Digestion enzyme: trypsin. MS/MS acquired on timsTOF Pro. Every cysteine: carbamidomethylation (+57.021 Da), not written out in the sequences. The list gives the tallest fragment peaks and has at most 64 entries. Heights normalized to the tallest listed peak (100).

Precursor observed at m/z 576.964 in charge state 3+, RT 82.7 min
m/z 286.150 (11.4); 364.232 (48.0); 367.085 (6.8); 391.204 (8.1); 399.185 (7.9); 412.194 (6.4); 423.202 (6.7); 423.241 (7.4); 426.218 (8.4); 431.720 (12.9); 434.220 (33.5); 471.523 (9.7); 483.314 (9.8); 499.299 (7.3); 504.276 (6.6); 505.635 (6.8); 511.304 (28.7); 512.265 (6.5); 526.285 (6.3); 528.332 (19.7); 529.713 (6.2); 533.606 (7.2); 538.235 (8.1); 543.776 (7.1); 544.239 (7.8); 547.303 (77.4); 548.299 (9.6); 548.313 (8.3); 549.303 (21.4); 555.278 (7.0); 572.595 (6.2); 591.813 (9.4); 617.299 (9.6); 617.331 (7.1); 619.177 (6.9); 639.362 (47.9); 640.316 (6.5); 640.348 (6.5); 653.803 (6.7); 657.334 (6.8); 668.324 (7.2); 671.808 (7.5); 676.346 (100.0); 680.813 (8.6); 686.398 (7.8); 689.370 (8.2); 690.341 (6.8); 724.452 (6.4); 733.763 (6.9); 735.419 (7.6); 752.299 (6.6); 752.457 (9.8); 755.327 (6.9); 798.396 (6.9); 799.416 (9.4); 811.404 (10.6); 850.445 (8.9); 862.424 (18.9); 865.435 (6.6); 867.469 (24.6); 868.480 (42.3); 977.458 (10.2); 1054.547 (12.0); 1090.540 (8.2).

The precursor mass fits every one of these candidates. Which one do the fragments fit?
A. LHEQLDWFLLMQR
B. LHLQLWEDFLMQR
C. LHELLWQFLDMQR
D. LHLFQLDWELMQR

Answer: D, LHLFQLDWELMQR. Matched b and y ions stand at 2 for A, 3 for B, 1 for C and 12 for D.

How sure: fairly high, 90%
Matched peaks:
286.150: y2-NH3
364.232: b3
423.202: y6-NH3 2+
431.720: y6 2+
434.220: y3
511.304: b4
544.239: int LDWE
547.303: y4
639.362: b5
676.346: y5
724.452: a6
735.419: b6-NH3
752.457: b6
799.416: y12-H2O 2+
850.445: b7-NH3
862.424: y6
867.469: b7
977.458: y7
1090.540: y8